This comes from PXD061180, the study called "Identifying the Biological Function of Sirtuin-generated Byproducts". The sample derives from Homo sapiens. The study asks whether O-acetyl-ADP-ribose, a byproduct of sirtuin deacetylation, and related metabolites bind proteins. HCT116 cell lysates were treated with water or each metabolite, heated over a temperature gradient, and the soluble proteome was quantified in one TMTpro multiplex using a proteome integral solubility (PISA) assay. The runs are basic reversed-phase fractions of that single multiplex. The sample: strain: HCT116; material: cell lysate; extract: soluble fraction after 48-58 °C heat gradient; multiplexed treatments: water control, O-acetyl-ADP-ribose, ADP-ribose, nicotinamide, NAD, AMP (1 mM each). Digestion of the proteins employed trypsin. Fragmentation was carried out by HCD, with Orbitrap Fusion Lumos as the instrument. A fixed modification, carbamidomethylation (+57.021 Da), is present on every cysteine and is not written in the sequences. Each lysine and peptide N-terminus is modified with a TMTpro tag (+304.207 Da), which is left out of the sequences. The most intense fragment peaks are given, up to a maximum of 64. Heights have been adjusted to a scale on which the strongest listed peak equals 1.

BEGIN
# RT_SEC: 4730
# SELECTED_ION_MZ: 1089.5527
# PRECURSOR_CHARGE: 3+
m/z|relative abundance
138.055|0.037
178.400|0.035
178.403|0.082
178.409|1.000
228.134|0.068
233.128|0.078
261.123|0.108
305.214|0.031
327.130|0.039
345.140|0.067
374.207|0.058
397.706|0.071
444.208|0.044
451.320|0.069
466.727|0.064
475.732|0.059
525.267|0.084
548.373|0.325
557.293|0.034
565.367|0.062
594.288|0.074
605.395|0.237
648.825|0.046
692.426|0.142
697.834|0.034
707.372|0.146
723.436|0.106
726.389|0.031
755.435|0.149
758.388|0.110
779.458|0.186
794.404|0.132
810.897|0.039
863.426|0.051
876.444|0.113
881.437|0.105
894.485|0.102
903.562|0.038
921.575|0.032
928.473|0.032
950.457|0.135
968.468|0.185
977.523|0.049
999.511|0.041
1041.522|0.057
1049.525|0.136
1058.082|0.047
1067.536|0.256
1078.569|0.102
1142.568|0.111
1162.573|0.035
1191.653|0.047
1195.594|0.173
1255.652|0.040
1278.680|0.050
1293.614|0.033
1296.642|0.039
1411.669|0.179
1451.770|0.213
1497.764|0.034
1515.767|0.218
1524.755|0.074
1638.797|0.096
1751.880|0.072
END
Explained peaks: 451.320 (y(1) +K); 548.373 (y(2) +P); 605.395 (y(3) +G); 692.426 (y(4) +S); 779.458 (y(5) +S); 894.485 (y(6) +D); 1041.522 (y(7) +M(+15.99)); 1142.568 (y(8) +T); 1255.652 (y(9) +L); 1515.767 (y(11) +PY); 758.388 (y(11)++); 594.288 (b(2) +CE); 707.372 (b(3) +L); 794.404 (b(4) +S); 881.437 (b(5) +S); 968.468 (b(6) +S); 1067.536 (b(7) +V); 1195.594 (b(8) +Q); 1296.642 (b(9) +T); 1411.669 (b(10) +D); 1524.755 (b(11) +I); 1638.797 (b(12) +N); 1751.880 (b(13) +L); 977.523 (y(7)-CH4SO); 1078.569 (y(8)-CH4SO); 1191.653 (y(9)-CH4SO); 1451.770 (y(11)-CH4SO); 1497.764 (y(11)-H2O); 726.389 (y(11)-CH4SO++); 863.426 (b(5)-H2O); 950.457 (b(6)-H2O); 1049.525 (b(7)-H2O); 228.134 (internal VQ); 233.128 (internal PY-CO); 261.123 (internal PY); 327.130 (internal QTD-H2O); 345.140 (internal QTD); 374.207 (internal LPY); 444.208 (internal VQTD); 305.214 (whole tag)
Potential peptides:
* CELSSSVQTDINLPYLTM(+15.99)DSSGPK (very strong)
Modified residues: oxidation on M18
Molecular formula: C127[13C]14H230N30[15N]4O49S2
Precursor error: +0.6 ppm
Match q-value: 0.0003
Protein: Stress-70 protein, mitochondrial (HSPA9, P38646)
Species: Homo sapiens
Order not fixed by the main ion series: C1-E2, P14-Y15